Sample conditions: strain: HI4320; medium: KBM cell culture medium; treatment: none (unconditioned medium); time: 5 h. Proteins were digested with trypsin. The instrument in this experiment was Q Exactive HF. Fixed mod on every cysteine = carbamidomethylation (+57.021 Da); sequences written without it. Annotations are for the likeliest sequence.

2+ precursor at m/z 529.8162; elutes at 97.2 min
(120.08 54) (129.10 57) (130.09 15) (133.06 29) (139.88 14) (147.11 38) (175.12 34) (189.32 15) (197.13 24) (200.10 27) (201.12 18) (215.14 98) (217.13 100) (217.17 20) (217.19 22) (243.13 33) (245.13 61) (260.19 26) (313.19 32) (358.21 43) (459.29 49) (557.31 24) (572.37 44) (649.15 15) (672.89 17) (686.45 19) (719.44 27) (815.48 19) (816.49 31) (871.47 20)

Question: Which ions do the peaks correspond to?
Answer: 147.11 y1, 260.19 y2, 459.29 y4, 572.37 y5, 719.44 y6, 816.49 y7, 243.13 b2, 129.10 y1-H2O, 130.09 y1-NH3, 215.14 a2, 200.10 int(AQ), 217.13 int(PF-CO), 245.13 int(PF), 313.19 int(LAQ), 358.21 int(PFL), 557.31 int(PFLAQ), 120.08 F immonium

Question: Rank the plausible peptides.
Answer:
  LEPFLAQIK	very high

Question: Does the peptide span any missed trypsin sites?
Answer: It has none.